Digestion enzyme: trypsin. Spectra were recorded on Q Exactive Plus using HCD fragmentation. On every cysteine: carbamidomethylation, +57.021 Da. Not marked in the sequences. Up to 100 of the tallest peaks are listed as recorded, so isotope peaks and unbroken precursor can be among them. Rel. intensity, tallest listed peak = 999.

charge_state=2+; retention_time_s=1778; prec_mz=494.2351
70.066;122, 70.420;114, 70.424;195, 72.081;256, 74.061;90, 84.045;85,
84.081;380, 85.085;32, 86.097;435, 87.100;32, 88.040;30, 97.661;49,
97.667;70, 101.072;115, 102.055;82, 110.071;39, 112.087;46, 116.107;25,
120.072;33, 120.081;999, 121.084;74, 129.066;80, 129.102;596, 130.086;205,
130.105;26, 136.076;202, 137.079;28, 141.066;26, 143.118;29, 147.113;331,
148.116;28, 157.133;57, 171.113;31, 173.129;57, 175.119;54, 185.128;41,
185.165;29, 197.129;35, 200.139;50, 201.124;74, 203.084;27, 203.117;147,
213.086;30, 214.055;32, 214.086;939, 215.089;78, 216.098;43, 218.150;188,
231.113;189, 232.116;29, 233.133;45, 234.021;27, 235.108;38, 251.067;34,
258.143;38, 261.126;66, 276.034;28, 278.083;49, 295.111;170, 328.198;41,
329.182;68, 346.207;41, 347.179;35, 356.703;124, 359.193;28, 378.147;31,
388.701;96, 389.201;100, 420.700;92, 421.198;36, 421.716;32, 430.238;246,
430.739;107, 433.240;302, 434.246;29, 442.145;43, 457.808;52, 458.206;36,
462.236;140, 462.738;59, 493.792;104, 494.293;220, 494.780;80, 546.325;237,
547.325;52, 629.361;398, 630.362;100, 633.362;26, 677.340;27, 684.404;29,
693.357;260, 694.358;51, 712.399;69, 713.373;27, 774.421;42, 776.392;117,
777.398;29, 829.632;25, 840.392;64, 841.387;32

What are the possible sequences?
- FM(ox)M(ox)LSQAK: confident

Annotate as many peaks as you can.
84.05 → Q-NH3 immonium
84.08 → K-NH3 immonium
85.09 → K-NH3 immonium 13C
86.10 → L/I immonium
87.10 → L/I immonium 13C
101.07 → Q immonium
120.08 → F immonium
121.08 → F immonium 13C
129.10 → y1-H2O
130.09 → y1-NH3
130.11 → y1-H2O 13C
147.11 → y1
148.12 → y1 13C
200.14 → y2-H2O
201.12 → y2-NH3
218.15 → y2
231.11 → b2-CH4SO
232.12 → b2-CH4SO 13C
295.11 → b2
328.20 → y3-H2O
329.18 → y3-NH3
346.21 → y3
347.18 → y6^2
378.15 → b3-CH4SO
388.70 → y7-CH4SO^2
420.70 → y7^2
421.20 → y7^2 13C
433.24 → y4
434.25 → y4 13C
442.15 → b3
462.24 → precursor-CH4SO^2
462.74 → precursor-CH4SO^2 13C
546.33 → y5
547.33 → y5 13C
629.36 → y6-CH4SO
630.36 → y6-CH4SO 13C
693.36 → y6
694.36 → y6 13C
776.39 → y7-CH4SO
777.40 → y7-CH4SO 13C
840.39 → y7

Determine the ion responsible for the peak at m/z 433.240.
The signal at m/z 433.240 corresponds to y4, namely the last 4 residues (SQAK), charge 1+.

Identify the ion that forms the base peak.
Peak at m/z 120.081, assigned F immonium: the immonium ion of phenylalanine.